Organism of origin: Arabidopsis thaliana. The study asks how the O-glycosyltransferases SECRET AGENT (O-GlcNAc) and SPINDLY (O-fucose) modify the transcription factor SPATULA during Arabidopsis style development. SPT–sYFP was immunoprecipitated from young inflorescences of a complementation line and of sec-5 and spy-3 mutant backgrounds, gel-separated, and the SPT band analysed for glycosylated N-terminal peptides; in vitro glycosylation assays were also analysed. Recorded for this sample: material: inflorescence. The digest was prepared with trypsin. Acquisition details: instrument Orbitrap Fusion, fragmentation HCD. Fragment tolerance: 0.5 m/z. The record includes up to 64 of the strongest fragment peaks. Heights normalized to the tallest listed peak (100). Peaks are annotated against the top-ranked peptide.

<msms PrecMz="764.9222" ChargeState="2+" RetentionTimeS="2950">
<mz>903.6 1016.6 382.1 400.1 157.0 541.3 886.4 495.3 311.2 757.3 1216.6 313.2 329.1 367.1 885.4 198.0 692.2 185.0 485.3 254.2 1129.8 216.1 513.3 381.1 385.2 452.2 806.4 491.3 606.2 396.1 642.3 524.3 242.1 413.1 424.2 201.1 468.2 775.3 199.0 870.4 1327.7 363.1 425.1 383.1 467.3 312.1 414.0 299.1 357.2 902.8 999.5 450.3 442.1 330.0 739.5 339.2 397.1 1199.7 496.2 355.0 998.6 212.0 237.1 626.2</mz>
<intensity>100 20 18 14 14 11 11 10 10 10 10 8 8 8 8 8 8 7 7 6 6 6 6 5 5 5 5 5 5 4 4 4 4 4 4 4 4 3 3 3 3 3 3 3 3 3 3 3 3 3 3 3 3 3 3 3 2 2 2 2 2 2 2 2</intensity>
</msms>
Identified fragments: a2 (157.0), b2 (185.0), b3 (313.2), y3 (363.1), b4-H2O (382.1), b4 (400.1), y8^2 (452.2), a5 (485.3), y4 (491.3), b5-H2O (495.3), b5 (513.3), y6 (692.2), y7 (806.4), y8-H2O (885.4), y8-NH3 (886.4), y8 (903.6), y9-H2O (998.6), y9-NH3 (999.5), y9 (1016.6), y10 (1129.8), y11-NH3 (1199.7), y11 (1216.6), y12-NH3 (1327.7)
Peptide call: ALQSLIPNSNKTDK
Posterior probability: 99%
Competing matches: none in contention
Molecular formula: C65H113N19O23
Intensity explained: 61%
Observed mass: 1527.830 Da
Order taken from the database: A1-L2, S9-N10, T12-K14